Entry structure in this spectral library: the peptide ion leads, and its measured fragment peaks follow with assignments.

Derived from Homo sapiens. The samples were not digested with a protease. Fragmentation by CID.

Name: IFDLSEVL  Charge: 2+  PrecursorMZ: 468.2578
151.1065 1
151.1214 1
151.1308 10
151.1410 4
151.1487 2
151.1559 1
151.1638 1
178.2463 5
231.1705 11 y(2)
274.1761 1
282.0786 1
316.1496 2 DLS internal
327.1793 1
335.1769 2
342.2015 2 y(3)-H2O
343.1738 1
355.2348 2
360.2129 5 y(3)
376.1866 3 b(3)
397.2092 1
401.2752 3
402.2361 1
402.7105 10
419.2402 2
422.5845 1
428.2587 3
429.2343 1 y(4)-H2O
433.2804 27
433.3156 1
445.7174 1
446.6876 1
446.7398 1
447.2454 10 y(4)
450.2268 2
450.2551 1
450.5896 6
450.7781 4
450.9247 6
451.2186 10
451.2582 2
451.9330 100
452.2680 1
453.7084 1
486.0665 1
489.2722 9 b(4)
500.1948 1
534.2928 3
548.3087 1 a(5)
551.2760 1
556.3173 2
558.2919 1 b(5)-H2O
567.3301 1
576.3028 6 b(5)
589.3428 1
620.3065 1
661.3919 2
677.3965 1
687.3362 2 b(6)-H2O
694.4205 3
705.3470 21 b(6)
718.3793 1
786.4063 5 b(7)-H2O
803.4696 2
804.4147 85 b(7)
Confidence: high, 90%
Other contenders: LFEVSEVI, very low, 5%

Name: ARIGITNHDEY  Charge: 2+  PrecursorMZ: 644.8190
178.2408 8
178.2507 10
245.0761 5
418.2484 5
432.2452 7 b(8)++
480.7528 5 b(9)-H2O++
481.2467 19 b(9)-NH3++
483.3425 5 a(5)
489.7599 58 b(9)++
511.3354 18 b(5)
540.2829 13
545.7682 20 b(10)-NH3++
553.4929 5
554.2809 100 b(10)++
563.2096 9 y(4)
563.2876 8
566.2882 12
570.7023 6
582.5013 6
586.1053 8
586.3040 6
586.5063 6
589.3074 6
589.5087 11
589.7122 19
597.2223 5
599.8305 6
599.9128 5
601.1113 11
601.3104 7
604.3192 20
604.5139 17
604.7139 7
604.9106 10
605.1145 6
606.9177 9
607.7175 12
607.9183 67
608.1188 59
608.3196 14
608.5190 12
611.5209 9
611.7191 15
611.9197 5
612.3834 7 b(6)
614.3196 7
615.3196 7
623.5449 5
626.8151 7
627.2995 20
627.5430 5
629.8215 5
698.1146 13
698.3660 6
702.3708 7
702.6240 9
726.4280 17 b(7)
727.8842 6
732.3811 5
754.3887 6
778.2985 6 y(6)
863.4844 20 b(8)
978.5123 12 b(9)
1061.4866 5 y(9)
Confidence: very high, 99%